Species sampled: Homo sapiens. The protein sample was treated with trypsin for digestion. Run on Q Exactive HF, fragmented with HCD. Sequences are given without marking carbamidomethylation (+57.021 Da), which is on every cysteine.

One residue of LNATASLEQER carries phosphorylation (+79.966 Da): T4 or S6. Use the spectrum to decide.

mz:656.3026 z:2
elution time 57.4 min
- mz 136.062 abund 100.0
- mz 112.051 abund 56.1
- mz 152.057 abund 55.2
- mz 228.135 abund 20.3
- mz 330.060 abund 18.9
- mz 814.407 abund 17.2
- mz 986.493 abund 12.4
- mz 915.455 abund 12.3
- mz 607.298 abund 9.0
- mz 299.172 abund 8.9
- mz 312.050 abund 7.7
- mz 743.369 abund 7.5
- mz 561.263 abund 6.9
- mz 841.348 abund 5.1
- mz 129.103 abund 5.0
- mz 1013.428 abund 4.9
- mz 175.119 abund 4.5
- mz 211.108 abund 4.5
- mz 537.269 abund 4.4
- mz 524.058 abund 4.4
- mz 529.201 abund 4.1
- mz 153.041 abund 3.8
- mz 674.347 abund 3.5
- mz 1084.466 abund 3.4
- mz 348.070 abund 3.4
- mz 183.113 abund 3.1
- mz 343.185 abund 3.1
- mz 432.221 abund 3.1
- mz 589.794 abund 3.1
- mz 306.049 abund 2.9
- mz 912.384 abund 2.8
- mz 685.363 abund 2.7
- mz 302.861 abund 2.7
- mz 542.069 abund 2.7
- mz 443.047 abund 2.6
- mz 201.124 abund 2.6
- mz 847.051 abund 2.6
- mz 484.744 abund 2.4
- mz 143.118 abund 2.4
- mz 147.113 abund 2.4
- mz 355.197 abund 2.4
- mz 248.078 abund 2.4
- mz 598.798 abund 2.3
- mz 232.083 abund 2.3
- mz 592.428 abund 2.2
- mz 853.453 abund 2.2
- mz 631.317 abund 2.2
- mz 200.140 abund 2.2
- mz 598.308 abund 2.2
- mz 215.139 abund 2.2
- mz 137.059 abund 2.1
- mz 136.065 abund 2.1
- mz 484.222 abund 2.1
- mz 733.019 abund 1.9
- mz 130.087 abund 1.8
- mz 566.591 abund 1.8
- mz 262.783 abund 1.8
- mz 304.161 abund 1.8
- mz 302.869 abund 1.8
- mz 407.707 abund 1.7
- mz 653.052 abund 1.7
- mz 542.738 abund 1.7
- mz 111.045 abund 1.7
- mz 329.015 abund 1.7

The peptide is LNATAS(+79.97)LEQER, with the modification on S6. With the modification on S6 there is a fit to y6 at 841.348 and y7 at 912.384; with it on T4 there is not.

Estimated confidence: very strong
Peak annotations: 175.12 y1 | 200.14 a2 | 211.11 b2-NH3 | 228.14 b2 | 299.17 b3 | 304.16 y2 | 407.71 y7-H3PO4++ | 432.22 y3 | 542.74 y9++ | 561.26 y4 | 674.35 y5 | 743.37 y6-H3PO4 | 814.41 y7-H3PO4 | 841.35 y6 | 912.38 y7 | 915.46 y8-H3PO4 | 986.49 y9-H3PO4 | 1013.43 y8 | 1084.47 y9